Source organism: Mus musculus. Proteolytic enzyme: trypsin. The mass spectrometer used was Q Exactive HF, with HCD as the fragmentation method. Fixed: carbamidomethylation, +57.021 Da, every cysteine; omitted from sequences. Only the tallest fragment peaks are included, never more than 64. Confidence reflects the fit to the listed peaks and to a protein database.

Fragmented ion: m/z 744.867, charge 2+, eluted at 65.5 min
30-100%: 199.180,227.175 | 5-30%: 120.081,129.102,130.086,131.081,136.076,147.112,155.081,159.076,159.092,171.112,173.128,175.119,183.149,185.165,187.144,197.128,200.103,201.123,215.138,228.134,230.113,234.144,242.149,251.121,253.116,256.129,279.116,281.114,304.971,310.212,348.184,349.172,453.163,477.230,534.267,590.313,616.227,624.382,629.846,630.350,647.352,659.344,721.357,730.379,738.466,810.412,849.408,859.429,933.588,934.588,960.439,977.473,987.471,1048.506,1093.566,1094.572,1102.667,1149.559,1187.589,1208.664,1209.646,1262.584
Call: LISSDYYIWNSK, 0.99
Elemental formula: C70H101N15O21 | Bond coverage: 7 of 11 | Protein match: AP-5 complex subunit mu-1 (Ap5m1, Q8BJ63) | Location: 467-478 | Species: Mus musculus | Neutral mass: 1487.719 Da | Order not shown by the fragments: S3-Y6
Assigned peaks: 199.180 (a2) | 227.175 (b2) | 129.102 (y1-H2O) | 534.267 (y4) | 136.076 (immonium Y) | 234.144 (y2) | 348.184 (y3) | 147.112 (y1) | 647.352 (y5) | 810.412 (y6) | 130.086 (y1-NH3) | 159.092 (immonium W) | 453.163 (int SSDY)
Apparently also in the isolation window: LLLTAQQMLQDSK/2 at m/z 744.90, with 349.172 (y3) | 477.230 (y4) | 590.313 (y5) | 721.357 (y6) | 849.408 (y7) | 977.473 (y8) | 1048.506 (y9) | 1149.559 (y10)